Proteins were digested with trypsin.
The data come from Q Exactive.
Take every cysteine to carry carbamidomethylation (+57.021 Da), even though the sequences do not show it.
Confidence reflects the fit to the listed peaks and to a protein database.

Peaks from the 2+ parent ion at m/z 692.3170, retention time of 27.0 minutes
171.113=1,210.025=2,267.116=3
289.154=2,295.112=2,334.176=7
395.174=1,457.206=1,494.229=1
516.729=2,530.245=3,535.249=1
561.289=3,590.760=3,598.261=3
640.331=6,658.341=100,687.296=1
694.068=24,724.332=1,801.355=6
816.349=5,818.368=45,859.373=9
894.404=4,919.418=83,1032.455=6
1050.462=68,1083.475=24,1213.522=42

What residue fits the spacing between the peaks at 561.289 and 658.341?
The distance between the peaks is 97.052, which fits the residue mass of proline (P), 97.053.

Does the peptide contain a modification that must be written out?
No reportable modification.

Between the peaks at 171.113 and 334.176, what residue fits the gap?
The step is 163.063; tyrosine (Y) has residue mass 163.063 and matches it.

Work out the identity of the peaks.
561.289 = y5+; 658.341 = y6+ +P; 818.368 = y7+ +C; 919.418 = y8+ +T; 1050.462 = y9+ +M; 1213.522 = y10+ +Y; 171.113 = b2+ +VA; 334.176 = b3+ +Y; 640.331 = y6-H2O+; 1032.455 = y9-H2O+; 516.729 = y9-H2O++; 598.261 = y10-H2O++; 267.116 = int YM-CO; 295.112 = int YM

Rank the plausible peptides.
- VAYMTCPPESTK (firm)